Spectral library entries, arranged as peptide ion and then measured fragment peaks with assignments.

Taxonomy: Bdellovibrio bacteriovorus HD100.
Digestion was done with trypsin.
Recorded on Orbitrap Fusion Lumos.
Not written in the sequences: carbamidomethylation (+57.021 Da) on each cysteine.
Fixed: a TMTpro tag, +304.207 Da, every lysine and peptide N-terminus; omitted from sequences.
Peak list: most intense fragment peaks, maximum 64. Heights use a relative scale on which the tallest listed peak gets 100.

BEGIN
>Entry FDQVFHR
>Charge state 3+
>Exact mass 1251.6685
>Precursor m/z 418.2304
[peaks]
120.081 35% "immonium F", 175.119 41% "y1",
219.149 4%, 226.811 5%,
226.826 12%, 230.126 10% "y3^2",
252.145 6%, 257.139 5% "internal-FH-28",
268.107 5%, 277.141 4%,
285.134 15% "internal-FH", 295.151 15% "y2-17",
304.231 6%, 305.214 72% "whole tag",
312.177 40% "y2", 335.176 7% "y5-17^2",
347.972 3%, 365.159 24%,
366.206 10%, 384.202 3% "internal-VFH",
390.303 76%, 404.282 5%,
424.288 14% "a1", 442.219 12% "y3-17",
452.283 57% "b1", 459.245 100% "y3",
469.228 6%, 469.310 6%,
517.366 2%, 541.287 3% "y4-17",
558.313 33% "y4", 562.349 2%,
567.310 89% "b2", 568.306 12%,
584.336 38%, 589.364 11%,
667.373 13% "a3", 669.345 19% "y5-17",
677.356 3% "b3-18", 678.341 3% "b3-17",
686.372 7% "y5", 694.367 2%,
695.368 43% "b3", 718.424 3%,
736.434 5%, 743.640 1%,
745.137 2%, 749.417 3%,
766.444 2% "a4", 784.368 2% "y6-17",
794.437 4% "b4", 801.399 5% "y6",
948.470 2%, 1076.434 1%,
1125.103 1%, 1156.014 1%
END
Conf.: 99%

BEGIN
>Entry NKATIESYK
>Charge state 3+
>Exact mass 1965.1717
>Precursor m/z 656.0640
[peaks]
226.811 11%, 226.827 46%,
230.170 30%, 232.176 7%,
233.180 20%, 305.214 25% "whole tag",
323.225 5%, 388.289 12%,
419.258 18% "b1", 426.284 12% "b2^2",
447.807 6%, 451.320 38% "y1",
461.802 14% "b3^2", 498.329 9%,
512.325 38% "b4^2", 554.872 7%,
555.369 9%, 568.867 27% "b5^2",
591.367 6%, 614.382 19% "y2",
633.389 24% "b6^2", 650.725 12%,
676.905 11% "b7^2", 701.415 36% "y3",
745.261 5%, 758.941 5%,
760.471 6%, 762.461 5%,
766.473 5%, 767.944 5%,
774.469 5% "y8^2", 830.457 31% "y4",
831.990 12%, 868.009 12%,
869.521 15%, 895.014 13%,
903.025 43%, 903.526 100%,
906.035 89%, 943.540 13% "y5",
1023.645 6% "b4", 1044.587 15% "y6",
1105.636 10%, 1110.659 9%,
1115.625 10% "y7", 1136.724 8% "b5",
1150.711 11%, 1155.729 8%,
1156.738 10%, 1265.762 7% "b6",
1266.785 5%, 1352.815 6% "b7",
1507.874 6%, 1564.908 4%,
1573.879 6%, 1575.881 7%,
1581.904 5%, 1583.907 6%,
1644.914 24%, 1646.905 31%,
1653.937 22%, 1655.944 24%,
1656.954 28%, 1658.942 26%
END
Conf.: 99%

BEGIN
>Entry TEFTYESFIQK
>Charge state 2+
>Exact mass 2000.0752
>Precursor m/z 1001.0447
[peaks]
226.812 37%, 226.828 100%,
242.381 6%, 243.396 6%,
248.504 6%, 254.836 6%,
308.739 6%, 355.445 6%,
379.026 5%, 388.288 8%,
388.915 6%, 451.319 13% "y1",
535.304 11% "b2", 579.380 10% "y2",
594.867 6%, 682.371 14% "b3",
692.461 10% "y3", 748.455 7%,
783.426 10% "b4", 839.531 7% "y4",
926.552 8% "y5", 932.534 7%,
1075.527 6% "b6", 1162.551 7% "b7",
1309.632 11% "b8", 1422.720 8% "b9",
1645.974 6%, 1839.958 14%,
1840.939 21%, 1844.979 8%
END
Conf.: 99%

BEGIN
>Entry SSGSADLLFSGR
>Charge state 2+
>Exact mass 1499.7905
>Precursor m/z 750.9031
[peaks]
212.102 7%, 226.824 48%,
230.077 8%, 230.169 6%,
232.176 6%, 233.180 7%,
302.146 5% "y3-17", 305.215 10% "whole tag",
317.199 9%, 319.172 5% "y3",
352.716 18%, 381.227 9%,
392.248 14% "b1", 422.244 7%,
422.746 22%, 449.212 7% "y4-17",
450.316 8%, 451.320 45%,
458.283 6%, 466.240 6% "y4",
472.280 12%, 520.305 27%,
521.353 6%, 522.357 43%,
579.325 7% "y5", 605.395 6%,
632.387 12%, 633.389 56%,
650.416 15%, 652.358 5%,
692.408 85% "y6", 704.423 27%,
718.898 8%, 741.895 9% "p-18^2",
761.447 26%, 764.459 13%,
807.429 5% "y7", 809.396 44% "b6",
834.495 5%, 843.479 5%,
844.487 32%, 861.489 12%,
862.493 32%, 878.500 9%,
916.522 8%, 917.519 8%,
922.475 20% "b7", 943.555 10%,
947.509 5%, 961.567 18%,
1022.524 8% "y10", 1035.566 21% "b8",
1074.657 6%, 1109.559 13% "y11",
1196.592 6%, 1268.631 7%,
1271.637 11%, 1274.658 6%,
1322.640 12%, 1328.661 11%,
1339.664 100%, 1344.677 52%,
1345.681 53%, 1346.680 58%
END
Conf.: 99%